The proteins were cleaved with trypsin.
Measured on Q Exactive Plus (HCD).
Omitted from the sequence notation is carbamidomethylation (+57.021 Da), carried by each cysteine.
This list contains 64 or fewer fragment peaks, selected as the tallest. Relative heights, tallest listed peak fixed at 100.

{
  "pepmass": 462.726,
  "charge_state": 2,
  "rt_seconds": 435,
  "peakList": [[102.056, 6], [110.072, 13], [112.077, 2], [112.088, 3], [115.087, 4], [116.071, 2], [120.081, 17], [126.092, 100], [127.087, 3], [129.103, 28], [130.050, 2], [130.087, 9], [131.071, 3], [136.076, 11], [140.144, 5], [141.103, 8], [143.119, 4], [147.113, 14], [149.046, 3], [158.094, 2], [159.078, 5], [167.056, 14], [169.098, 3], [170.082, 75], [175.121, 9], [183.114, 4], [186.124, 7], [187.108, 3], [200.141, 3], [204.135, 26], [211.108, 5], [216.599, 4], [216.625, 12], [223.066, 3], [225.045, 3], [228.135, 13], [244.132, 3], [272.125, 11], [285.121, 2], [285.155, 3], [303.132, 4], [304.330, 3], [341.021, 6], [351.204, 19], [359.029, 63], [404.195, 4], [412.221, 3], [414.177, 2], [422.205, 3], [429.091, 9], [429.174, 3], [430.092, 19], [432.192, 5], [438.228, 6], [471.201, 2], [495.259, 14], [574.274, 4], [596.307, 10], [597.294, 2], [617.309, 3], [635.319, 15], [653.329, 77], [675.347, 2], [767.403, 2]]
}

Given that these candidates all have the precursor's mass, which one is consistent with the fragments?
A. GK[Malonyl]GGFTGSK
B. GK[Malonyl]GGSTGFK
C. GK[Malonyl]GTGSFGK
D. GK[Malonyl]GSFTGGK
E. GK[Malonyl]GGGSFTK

(C)
Matched b and y ions: 4 for A, 5 for B, 7 for C, 5 for D and 4 for E.

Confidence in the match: 99%
Fragment assignments: [(653.33, "y7+"), (129.10, "y1-H2O+"), (204.14, "y2+"), (351.20, "y3+"), (120.08, "F immonium"), (635.32, "y7-H2O+"), (495.26, "y5+"), (147.11, "y1+"), (272.13, "b2+"), (596.31, "y6+"), (130.09, "y1-NH3+"), (186.12, "y2-H2O+"), (211.11, "y4-NH3++"), (303.13, "GTGS internal"), (187.11, "y2-NH3+"), (244.13, "a2+")]